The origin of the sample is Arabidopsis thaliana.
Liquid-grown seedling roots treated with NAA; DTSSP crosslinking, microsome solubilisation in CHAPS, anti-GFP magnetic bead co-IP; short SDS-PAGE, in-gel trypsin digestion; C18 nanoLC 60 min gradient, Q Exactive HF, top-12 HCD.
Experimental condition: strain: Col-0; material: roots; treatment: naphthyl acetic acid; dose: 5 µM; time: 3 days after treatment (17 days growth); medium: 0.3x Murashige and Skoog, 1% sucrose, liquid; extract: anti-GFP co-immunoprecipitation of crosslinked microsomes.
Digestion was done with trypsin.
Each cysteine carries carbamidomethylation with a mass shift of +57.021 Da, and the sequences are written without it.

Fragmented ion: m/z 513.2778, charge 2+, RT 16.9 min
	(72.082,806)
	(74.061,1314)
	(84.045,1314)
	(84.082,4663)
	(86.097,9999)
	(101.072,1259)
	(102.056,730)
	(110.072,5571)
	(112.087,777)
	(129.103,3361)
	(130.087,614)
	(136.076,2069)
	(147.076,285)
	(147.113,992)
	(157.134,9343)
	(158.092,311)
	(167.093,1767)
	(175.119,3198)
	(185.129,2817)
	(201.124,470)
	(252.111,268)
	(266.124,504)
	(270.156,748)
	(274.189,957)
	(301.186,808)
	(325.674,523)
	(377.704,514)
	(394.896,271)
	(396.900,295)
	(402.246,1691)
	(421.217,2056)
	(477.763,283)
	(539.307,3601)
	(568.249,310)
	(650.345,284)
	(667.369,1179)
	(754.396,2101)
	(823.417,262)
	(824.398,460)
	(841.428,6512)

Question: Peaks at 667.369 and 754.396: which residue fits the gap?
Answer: Observed difference: 87.027. Matching residue: serine (S). Residue mass: 87.032.

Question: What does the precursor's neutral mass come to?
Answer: 1024.541 Da, where the mass equals 2 times (m/z − 1.00728).

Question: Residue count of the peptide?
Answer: The peptide is 9 residues long.

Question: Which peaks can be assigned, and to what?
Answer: 72.082: immonium V, 84.045: immonium Q-NH3, 86.097: immonium L/I, 101.072: immonium Q, 110.072: immonium H, 112.087: immonium R-NH3, 157.134: a2, 158.092: y1-NH3, 175.119: y1, 185.129: b2, 201.124: internal-LS, 266.124: internal-QH, 270.156: y4^2, 274.189: y2, 325.674: y5-NH3^2, 377.704: y6^2, 402.246: y3, 421.217: y7^2, 477.763: y8^2, 539.307: y4, 650.345: y5-NH3, 667.369: y5, 754.396: y6, 823.417: y7-H2O, 824.398: y7-NH3, 841.428: y7

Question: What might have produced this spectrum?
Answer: ALSSQHQVR 0.99

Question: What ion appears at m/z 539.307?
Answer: Peak m/z 539.307 -> y4: the last 4 residues (HQVR), charge 1+.

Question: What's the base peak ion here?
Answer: Assignment for m/z 86.097: immonium L/I, i.e. the immonium ion of leucine or isoleucine.